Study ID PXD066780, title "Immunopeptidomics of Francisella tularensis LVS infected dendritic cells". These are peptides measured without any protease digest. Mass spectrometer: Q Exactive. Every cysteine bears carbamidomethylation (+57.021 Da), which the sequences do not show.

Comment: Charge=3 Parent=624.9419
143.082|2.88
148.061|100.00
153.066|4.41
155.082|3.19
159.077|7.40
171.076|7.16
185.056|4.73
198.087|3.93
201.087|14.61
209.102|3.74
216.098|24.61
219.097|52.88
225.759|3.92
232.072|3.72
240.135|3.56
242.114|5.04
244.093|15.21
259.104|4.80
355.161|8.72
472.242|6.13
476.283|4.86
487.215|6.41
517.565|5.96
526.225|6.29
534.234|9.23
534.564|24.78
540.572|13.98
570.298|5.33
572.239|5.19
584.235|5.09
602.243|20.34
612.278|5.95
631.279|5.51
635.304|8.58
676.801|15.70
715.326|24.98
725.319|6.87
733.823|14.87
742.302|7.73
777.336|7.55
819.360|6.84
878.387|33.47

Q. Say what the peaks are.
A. 148.061 = y1, 219.097 = y2, 244.093 = b2, 487.215 = b4, 602.243 = b5, 715.326 = b6, 878.387 = b7, 676.801 = b12^2+, 733.823 = b13^2+, 201.087 = y2-H2O, 355.161 = b3-NH3, 584.235 = b5-H2O, 216.098 = a2, 159.077 = int. SA, 259.104 = int. SGN, 472.242 = int. KDDL

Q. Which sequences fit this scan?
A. NEKDDLYKDSSGNTSAE (confidence 0.99)

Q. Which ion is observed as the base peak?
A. The peak at m/z 148.061 is the ion y1, which here means the last residue (E), charge 1+.

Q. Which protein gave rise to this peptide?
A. Trans-Golgi network integral membrane protein 1 (Tgoln1, Q62313, Mus musculus), residues 281 to 297 (not unique: other genes encoding it, 1).

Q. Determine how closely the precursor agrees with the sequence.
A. m/z calculated: 624.9413. Resulting error: +0.9 ppm.